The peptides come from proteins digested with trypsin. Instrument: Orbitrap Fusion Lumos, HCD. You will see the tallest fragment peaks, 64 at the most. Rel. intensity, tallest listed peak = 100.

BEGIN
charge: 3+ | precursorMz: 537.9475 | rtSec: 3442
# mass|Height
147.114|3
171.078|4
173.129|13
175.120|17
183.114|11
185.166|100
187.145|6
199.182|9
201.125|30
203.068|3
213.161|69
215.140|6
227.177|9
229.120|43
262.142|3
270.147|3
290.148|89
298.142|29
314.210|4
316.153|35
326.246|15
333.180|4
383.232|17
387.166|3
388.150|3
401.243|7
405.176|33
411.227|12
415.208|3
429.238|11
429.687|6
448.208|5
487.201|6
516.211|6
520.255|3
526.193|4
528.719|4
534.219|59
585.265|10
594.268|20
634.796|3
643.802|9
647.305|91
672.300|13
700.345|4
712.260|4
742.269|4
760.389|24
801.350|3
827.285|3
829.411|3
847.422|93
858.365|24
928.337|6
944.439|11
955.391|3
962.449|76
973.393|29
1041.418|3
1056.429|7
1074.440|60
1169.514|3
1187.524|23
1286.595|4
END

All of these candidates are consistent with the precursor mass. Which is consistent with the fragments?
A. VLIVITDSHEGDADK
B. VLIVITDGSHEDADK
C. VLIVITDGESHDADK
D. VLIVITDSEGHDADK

Final answer: C, VLIVITDGESHDADK.

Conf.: 99%
Identified fragments: y1 147.114 | y2 262.142 | y3 333.180 | y4 448.208 | y5 585.265 | y6 672.300 | y7 801.350 | y8 858.365 | y8^2 429.687 | y9 973.393 | y9^2 487.201 | y10 1074.440 | y11 1187.524 | y11^2 594.268 | y12 1286.595 | y12^2 643.802 | y13^2 700.345 | b2 213.161 | b3 326.246 | y3-17 316.153 | y9-18 955.391 | y10-18 1056.429 | y10-18^2 528.719 | y11-18 1169.514 | y12-18^2 634.796 | a2 185.166 | int(VIT) 314.210 | int(VITD) 429.238